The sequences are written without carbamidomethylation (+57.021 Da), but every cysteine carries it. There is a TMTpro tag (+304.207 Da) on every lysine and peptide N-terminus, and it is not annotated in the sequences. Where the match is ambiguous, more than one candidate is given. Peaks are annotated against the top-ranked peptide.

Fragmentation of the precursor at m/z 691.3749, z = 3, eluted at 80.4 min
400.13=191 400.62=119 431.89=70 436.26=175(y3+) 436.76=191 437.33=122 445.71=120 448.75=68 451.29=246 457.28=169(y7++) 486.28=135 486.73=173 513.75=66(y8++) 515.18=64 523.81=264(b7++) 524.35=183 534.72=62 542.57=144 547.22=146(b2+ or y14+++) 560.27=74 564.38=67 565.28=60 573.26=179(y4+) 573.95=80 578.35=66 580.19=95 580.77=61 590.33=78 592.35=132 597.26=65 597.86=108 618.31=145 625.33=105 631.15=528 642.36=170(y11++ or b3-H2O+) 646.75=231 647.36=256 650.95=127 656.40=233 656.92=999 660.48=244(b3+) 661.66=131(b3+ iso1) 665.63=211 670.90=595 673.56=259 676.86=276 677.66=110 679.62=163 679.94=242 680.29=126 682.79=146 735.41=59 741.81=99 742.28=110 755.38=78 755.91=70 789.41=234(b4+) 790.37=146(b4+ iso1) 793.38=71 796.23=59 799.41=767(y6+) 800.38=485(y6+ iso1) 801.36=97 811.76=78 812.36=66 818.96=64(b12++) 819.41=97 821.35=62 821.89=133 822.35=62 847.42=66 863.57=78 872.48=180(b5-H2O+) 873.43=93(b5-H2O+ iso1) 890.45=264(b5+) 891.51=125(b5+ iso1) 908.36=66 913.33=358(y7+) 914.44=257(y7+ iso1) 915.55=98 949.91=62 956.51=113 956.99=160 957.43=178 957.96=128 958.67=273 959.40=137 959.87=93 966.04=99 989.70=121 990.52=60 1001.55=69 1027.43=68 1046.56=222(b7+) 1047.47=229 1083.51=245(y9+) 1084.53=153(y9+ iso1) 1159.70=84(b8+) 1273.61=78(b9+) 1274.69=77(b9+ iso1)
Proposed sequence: ELLETVGLNPEHFNR 0.99
Chemical formula: C86[13C]7H147N23[15N]2O28 | Bonds covered: 9 of 14 | Organism: Streptomyces formicae | Precursor neutral mass: 2071.103 Da | Stretches of unproven order: E1-L3, P10-E11, F13-R15

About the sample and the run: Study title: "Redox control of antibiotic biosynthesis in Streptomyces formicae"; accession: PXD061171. The specimen is from Streptomyces formicae. Conditions of this sample: material: whole-cell biomass; medium: SFM agar; time: 5 days growth. The peptides come from proteins digested with trypsin. MS/MS on Orbitrap Eclipse, fragmentation by CID. Low-resolution MS/MS; allow 0.5 m/z on fragment masses.